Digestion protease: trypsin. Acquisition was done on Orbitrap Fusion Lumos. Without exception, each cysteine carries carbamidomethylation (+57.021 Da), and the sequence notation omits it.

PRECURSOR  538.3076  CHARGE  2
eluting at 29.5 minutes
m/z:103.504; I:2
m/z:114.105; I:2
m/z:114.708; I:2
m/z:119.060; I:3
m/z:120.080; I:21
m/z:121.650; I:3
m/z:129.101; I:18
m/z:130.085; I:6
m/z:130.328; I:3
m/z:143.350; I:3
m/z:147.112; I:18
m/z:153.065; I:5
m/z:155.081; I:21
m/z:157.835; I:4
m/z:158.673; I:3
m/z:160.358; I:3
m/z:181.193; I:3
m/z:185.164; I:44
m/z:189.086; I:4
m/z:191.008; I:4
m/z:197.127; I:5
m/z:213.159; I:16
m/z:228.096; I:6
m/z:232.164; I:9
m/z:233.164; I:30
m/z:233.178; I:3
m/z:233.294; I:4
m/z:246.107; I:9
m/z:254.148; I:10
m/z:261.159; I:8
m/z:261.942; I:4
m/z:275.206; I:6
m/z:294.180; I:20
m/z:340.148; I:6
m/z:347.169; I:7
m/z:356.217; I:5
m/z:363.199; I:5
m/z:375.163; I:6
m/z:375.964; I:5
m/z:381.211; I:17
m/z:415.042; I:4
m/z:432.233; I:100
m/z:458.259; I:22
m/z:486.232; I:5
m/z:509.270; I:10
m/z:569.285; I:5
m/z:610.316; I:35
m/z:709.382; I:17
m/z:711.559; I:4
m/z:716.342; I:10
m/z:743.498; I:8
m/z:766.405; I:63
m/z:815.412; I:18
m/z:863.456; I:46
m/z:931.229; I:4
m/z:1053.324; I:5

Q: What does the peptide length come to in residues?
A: 10 residues in total.

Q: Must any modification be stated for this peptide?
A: No modification to report.

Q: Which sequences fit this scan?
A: IVPGVTTNFK [99%]

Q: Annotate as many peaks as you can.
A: y1 +K at 147.112, y2 +F at 294.180, y4 +TN at 509.270, y5 +T at 610.316, y6 +V at 709.382, y7 +G at 766.405, y8 +P at 863.456, y8^2 at 432.233, b2 +IV at 213.159, y1-H2O at 129.101, y1-NH3 at 130.085, a2 at 185.164, PG internal at 155.081, VP internal at 197.127, VPG internal at 254.148, Imm-F at 120.080

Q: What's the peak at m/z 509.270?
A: The identity of the m/z 509.270 peak is y4: the last 4 residues (TNFK), charge 1+.

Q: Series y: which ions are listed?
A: y1, y2, y4, y5, y6, y7 and y8.

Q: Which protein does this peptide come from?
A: Cupin domain-containing protein (Fjoh_0348, A5FN43), residues 77 to 86.

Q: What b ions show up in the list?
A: b2.